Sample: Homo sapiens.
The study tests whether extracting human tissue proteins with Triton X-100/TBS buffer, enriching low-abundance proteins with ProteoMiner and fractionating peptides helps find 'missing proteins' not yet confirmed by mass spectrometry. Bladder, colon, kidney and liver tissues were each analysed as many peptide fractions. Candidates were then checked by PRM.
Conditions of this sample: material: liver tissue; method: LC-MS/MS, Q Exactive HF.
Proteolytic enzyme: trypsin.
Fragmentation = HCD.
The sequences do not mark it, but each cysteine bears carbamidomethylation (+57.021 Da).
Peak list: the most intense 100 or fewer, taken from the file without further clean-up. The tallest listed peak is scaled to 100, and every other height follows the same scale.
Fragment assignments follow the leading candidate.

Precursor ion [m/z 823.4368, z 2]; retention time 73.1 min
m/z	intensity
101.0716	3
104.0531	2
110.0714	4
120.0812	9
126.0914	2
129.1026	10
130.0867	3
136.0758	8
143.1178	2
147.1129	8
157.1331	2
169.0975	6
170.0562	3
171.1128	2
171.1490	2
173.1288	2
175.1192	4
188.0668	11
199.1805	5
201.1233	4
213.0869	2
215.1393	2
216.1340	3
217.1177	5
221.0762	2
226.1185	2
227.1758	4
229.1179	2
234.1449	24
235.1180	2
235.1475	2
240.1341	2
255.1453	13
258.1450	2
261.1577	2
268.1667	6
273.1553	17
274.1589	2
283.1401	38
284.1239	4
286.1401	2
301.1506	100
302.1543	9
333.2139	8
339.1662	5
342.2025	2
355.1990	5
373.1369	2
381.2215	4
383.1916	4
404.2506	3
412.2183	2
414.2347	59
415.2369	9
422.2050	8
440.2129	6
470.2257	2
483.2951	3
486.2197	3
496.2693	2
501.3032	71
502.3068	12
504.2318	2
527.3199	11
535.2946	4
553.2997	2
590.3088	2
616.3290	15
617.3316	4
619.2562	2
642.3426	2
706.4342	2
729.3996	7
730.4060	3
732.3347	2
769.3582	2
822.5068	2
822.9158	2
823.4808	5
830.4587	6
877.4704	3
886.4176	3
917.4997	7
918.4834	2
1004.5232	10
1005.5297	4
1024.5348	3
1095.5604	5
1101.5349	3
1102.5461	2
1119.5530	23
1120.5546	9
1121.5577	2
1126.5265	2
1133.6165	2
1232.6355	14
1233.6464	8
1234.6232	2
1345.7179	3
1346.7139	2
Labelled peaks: 147.11: y1 +K, 234.14: y2 +S, 333.21: y3 +V, 404.25: y4 +A, 501.30: y5 +P, 616.33: y6 +D, 830.46: y8 +TI, 917.50: y9 +S, 1004.52: y10 +S, 1119.55: y11 +D, 1232.64: y12 +I, 1345.72: y13 +L, 188.07: b2 +[+43.0058]-GS, 301.15: b3 +L, 414.23: b4 +L, 527.32: b5 +I, 642.34: b6 +D, 129.10: y1-H2O, 130.09: y1-NH3, 216.13: y2-H2O, 217.12: y2-NH3, 483.30: y5-H2O, 1101.53: y11-H2O, 170.06: b2-H2O, 283.14: b3-H2O, 273.16: a3, 143.12: int(AV-CO), 169.10: int(PA), 171.11: int(AV), 173.13: int(SL-CO), 199.18: int(LL-CO), 201.12: int(SL), 213.09: int(DP), 215.14: int(TI), 227.18: int(LL), 229.12: int(ID), 240.13: int(AVS-H2O), 258.15: int(AVS), 268.17: int(PAV), 284.12: int(DPA), 342.20: int(LID), 355.20: int(PAVS), 383.19: int(DPAV), 235.15: y2 13C, 274.16: a3 13C, 302.15: b3 13C, 415.24: b4 13C, 502.31: y5 13C, 617.33: y6 13C, 1005.53: y10 13C, 1102.55: y11-H2O 13C, 1120.55: y11 13C, 1121.56: y11 13C2, 1233.65: y12 13C, 1346.71: y13 13C
Best match: [+43.0058]-GSLLIDSSTIDPAVSK
Match confidence: very high, 99%
Elemental formula: C70H120N18O27
Intensity explained: 79%
Backbone bonds with an ion: 13 of 15
Protein match: 3-hydroxyisobutyrate dehydrogenase, mitochondrial (HIBADH, P31937)
Taxon: Homo sapiens
Stretches of unproven order: G1-S2, T9-I10